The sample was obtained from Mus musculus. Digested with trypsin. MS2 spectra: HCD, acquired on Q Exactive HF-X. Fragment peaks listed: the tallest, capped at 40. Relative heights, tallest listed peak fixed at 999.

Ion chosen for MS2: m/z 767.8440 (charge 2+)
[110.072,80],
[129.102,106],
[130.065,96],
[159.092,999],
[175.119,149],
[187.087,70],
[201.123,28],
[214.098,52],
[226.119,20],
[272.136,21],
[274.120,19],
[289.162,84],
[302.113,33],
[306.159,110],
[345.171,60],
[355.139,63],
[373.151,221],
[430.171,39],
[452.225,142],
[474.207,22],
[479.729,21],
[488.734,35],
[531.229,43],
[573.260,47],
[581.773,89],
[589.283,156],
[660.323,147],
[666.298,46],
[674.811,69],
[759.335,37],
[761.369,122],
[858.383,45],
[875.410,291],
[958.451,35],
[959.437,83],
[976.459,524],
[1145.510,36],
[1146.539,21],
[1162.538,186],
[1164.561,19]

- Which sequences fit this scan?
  {"ADWWTNTAHYNR": "almost certain"}

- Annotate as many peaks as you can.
  y1 at 175.119, y2 at 289.162, y3 at 452.225, y4 at 589.283, y5 at 660.323, y6 at 761.369, y7 at 875.410, y8 at 976.459, y8^2+ at 488.734, y9 at 1162.538, y9^2+ at 581.773, y10^2+ at 674.811, b3 at 373.151, y2-17 at 272.136, y7-17 at 858.383, y8-18 at 958.451, y8-17 at 959.437, y8-18^2+ at 479.729, y9-17 at 1145.510, y9-17^2+ at 573.260, y10-17^2+ at 666.298, b3-18 at 355.139, p-17^2+ at 759.335, internal DW-28 at 274.120, internal DW at 302.113, imm(H) at 110.072, imm(W) at 159.092

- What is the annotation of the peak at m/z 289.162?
  The signal at m/z 289.162 corresponds to y2, namely the last 2 residues (NR), charge 1+.